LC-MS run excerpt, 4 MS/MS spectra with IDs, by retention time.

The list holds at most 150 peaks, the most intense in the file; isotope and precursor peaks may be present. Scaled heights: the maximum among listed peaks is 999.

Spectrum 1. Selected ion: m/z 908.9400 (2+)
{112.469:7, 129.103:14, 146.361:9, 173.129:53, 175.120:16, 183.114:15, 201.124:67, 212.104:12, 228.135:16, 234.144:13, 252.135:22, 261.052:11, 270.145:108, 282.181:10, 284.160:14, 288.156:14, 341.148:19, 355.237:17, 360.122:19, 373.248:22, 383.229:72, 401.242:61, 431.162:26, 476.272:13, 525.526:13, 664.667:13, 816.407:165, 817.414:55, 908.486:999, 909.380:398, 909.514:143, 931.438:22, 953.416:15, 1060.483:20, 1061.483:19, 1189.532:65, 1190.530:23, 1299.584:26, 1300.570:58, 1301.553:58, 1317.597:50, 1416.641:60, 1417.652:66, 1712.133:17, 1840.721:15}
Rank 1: VTSIVQEEDPNEELSK (90%)
Cleavages seen: 10 of 15
Measured neutral mass: 1815.865 Da
Explained peaks: 129.103 = y1-H2O, 173.129 = a2, 183.114 = b2-H2O, 201.124 = b2, 212.104 = internal PN, 228.135 = internal VQ, 234.144 = y2, 270.145 = b3-H2O, 288.156 = b3, 341.148 = internal PNE, 373.248 = a4, 383.229 = b4-H2O, 401.242 = b4, 476.272 = y4, 816.407 = y7, 817.414 = y7 isotope, 931.438 = y8, 1060.483 = y9, 1061.483 = y9 isotope, 1189.532 = y10, 1190.530 = y10 isotope, 1299.584 = y11-H2O, 1300.570 = y11-NH3, 1317.597 = y11, 1416.641 = y12, 1417.652 = y12 isotope

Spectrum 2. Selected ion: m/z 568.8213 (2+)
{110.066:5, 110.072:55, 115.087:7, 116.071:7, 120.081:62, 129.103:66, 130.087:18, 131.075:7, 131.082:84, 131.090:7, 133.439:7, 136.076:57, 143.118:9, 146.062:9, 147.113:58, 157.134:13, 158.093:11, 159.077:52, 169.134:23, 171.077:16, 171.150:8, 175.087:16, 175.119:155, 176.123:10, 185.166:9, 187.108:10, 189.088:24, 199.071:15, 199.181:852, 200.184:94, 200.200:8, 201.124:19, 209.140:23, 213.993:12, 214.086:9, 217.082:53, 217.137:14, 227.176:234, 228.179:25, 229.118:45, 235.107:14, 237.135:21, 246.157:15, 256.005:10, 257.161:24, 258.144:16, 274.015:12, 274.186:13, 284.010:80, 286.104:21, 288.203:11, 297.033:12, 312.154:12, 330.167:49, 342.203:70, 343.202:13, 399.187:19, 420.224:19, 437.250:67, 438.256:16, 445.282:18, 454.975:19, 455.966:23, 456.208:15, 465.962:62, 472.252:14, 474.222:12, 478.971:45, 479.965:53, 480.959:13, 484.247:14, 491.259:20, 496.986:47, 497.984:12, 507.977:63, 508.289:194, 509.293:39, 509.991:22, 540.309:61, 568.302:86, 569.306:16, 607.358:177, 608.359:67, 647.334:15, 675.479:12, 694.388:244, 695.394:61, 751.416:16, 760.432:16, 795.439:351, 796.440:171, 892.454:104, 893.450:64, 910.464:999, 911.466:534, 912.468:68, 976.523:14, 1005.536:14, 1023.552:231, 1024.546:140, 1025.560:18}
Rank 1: ILDTSVAYVR (99%)
Cleavages seen: 9 of 9
Measured neutral mass: 1135.628 Da
Explained peaks: 136.076 = Y immonium, 158.093 = y1-NH3, 171.077 = internal TS-H2O, 175.119 = y1, 176.123 = y1 isotope, 187.108 = internal SV, 189.088 = internal TS, 199.071 = internal DT-H2O, 199.181 = a2, 200.184 = a2 isotope, 201.124 = internal LD-CO, 217.082 = internal DT, 227.176 = b2, 228.179 = b2 isotope, 229.118 = internal LD, 235.107 = internal AY, 257.161 = y2-NH3, 258.144 = internal SVA, 274.186 = y2, 312.154 = internal LDT-H2O, 330.167 = internal LDT, 342.203 = b3, 420.224 = y3-NH3, 437.250 = y3, 438.256 = y3 isotope, 491.259 = y4-NH3, 508.289 = y4, 509.293 = y4 isotope, 607.358 = y5, 608.359 = y5 isotope, 694.388 = y6, 695.394 = y6 isotope, 795.439 = y7, 796.440 = y7 isotope, 892.454 = y8-H2O, 893.450 = y8-H2O isotope, 910.464 = y8, 911.466 = y8 isotope, 912.468 = y8 2nd isotope, 1005.536 = y9-H2O, 1023.552 = y9, 1024.546 = y9 isotope

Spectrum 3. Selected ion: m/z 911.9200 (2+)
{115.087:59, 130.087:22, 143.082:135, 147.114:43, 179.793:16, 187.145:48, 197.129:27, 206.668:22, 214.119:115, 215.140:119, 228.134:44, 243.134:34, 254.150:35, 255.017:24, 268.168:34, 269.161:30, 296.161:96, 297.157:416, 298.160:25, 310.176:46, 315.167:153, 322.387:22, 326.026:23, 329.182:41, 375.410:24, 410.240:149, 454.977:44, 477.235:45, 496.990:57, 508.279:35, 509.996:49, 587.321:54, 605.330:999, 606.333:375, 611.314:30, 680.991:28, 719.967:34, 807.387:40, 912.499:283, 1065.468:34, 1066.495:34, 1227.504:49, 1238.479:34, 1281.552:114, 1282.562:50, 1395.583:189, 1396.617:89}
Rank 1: [+43.0058]-VATLNSEEESDPPTYK (99%)
Cleavages seen: 11 of 15
Measured neutral mass: 1821.825 Da
Explained peaks: 115.087 = a1, 130.087 = y1-NH3, 143.082 = b1, 147.114 = y1, 187.145 = internal TL-CO, 197.129 = internal TL-H2O, 214.119 = b2, 215.140 = internal TL, 228.134 = internal LN, 296.161 = internal PPT, 297.157 = b3-H2O, 298.160 = b3-H2O isotope, 310.176 = y2, 315.167 = b3, 329.182 = internal TLN, 410.240 = b4-H2O, 508.279 = y4, 587.321 = y5-H2O, 605.330 = y5, 606.333 = y5 isotope, 611.314 = b6-H2O, 807.387 = y7, 1065.468 = y9, 1281.552 = y11, 1282.562 = y11 isotope, 1395.583 = y12

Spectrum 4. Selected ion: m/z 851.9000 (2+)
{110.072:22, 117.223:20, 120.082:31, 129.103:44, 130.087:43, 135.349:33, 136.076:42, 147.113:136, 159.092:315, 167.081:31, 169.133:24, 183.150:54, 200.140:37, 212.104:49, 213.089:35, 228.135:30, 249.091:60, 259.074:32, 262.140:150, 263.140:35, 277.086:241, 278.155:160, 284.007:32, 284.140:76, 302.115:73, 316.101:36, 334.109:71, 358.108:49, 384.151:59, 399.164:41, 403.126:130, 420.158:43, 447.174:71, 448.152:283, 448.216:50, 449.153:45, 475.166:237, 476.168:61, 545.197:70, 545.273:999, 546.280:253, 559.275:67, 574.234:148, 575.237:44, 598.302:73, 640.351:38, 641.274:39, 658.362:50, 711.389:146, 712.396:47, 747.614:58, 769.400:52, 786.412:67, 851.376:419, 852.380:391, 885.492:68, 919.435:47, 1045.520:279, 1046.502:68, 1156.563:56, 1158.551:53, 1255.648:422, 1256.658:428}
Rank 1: M[+15.9949]EGNPIC[+57.0215]VQIPWDK (99%)
Cleavages seen: 12 of 13
Measured neutral mass: 1701.785 Da
Explained peaks: 129.103 = y1-H2O, 130.087 = y1-NH3, 147.113 = y1, 159.092 = W immonium, 200.140 = internal VQ-CO, 212.104 = internal NP, 213.089 = b2-CH4SO, 228.135 = internal VQ, 249.091 = a2, 259.074 = b2-H2O, 262.140 = y2, 277.086 = b2, 284.140 = internal PW, 302.115 = internal WD, 316.101 = b3-H2O, 334.109 = b3, 384.151 = b4-CH4SO, 420.158 = a4, 448.152 = b4, 448.216 = y3, 449.153 = b4 isotope, 545.197 = b5, 545.273 = y4, 546.280 = y4 isotope, 598.302 = internal PIC[+57.0215]VQ, 640.351 = y5-H2O, 641.274 = b6-NH3, 658.362 = y5, 711.389 = internal PIC[+57.0215]VQI, 712.396 = internal PIC[+57.0215]VQI isotope, 769.400 = y6-NH3, 786.412 = y6, 885.492 = y7, 1045.520 = y8, 1158.551 = b10, 1255.648 = y10, 1256.658 = y10 isotope

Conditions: The sample was obtained from Homo sapiens. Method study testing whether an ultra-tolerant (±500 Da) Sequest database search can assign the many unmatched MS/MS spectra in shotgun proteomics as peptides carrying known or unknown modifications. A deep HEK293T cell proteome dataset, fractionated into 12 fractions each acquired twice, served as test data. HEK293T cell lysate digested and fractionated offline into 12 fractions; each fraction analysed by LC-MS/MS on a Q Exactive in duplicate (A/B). The proteins were cleaved with trypsin. MS2 fragmentation method: HCD.